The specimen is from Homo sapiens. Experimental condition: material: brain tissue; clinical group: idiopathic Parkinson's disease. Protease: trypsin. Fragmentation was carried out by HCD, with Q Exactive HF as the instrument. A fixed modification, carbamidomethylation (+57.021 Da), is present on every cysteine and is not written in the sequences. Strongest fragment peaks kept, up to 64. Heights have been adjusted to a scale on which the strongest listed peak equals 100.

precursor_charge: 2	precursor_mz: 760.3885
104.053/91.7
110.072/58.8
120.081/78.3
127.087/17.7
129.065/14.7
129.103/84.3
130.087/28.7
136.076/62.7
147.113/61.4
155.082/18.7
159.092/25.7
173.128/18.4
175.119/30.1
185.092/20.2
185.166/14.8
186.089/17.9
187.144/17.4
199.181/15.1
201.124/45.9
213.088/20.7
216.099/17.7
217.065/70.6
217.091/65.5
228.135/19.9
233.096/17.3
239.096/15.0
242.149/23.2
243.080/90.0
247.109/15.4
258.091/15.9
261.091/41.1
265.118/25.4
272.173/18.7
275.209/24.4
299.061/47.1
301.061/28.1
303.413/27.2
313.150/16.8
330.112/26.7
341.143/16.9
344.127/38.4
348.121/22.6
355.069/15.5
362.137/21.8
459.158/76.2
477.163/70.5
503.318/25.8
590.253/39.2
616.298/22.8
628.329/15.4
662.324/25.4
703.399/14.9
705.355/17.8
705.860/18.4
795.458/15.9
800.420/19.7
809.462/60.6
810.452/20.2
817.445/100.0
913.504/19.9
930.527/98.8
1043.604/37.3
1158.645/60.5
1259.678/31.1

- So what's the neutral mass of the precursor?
  The calculation (m/z − 1.00728) × 2 returns 1518.762 Da.

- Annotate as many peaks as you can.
  y1 = 147.113, y2 = 275.209, y4 = 503.318, y6 = 703.399, y7 = 817.445, y8 = 930.527, y9 = 1043.604, y10 = 1158.645, y11 = 1259.678, b2 = 261.091, b3 = 362.137, b4 = 477.163, b5 = 590.253, y1-18 = 129.103, y1-17 = 130.087, y7-17 = 800.420, y8-17 = 913.504, b2-18 = 243.080, b3-18 = 344.127, b4-18 = 459.158, a2 = 233.096, internal-NA = 186.089, internal-LN = 228.135, internal-MTD-18 = 330.112, internal-MTD = 348.121, immonium M = 104.053

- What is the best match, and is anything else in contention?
  [Acetyl]-SMTDLLNAEDIKK, probability 0.99

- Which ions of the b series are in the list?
  b2, b3, b4 and b5.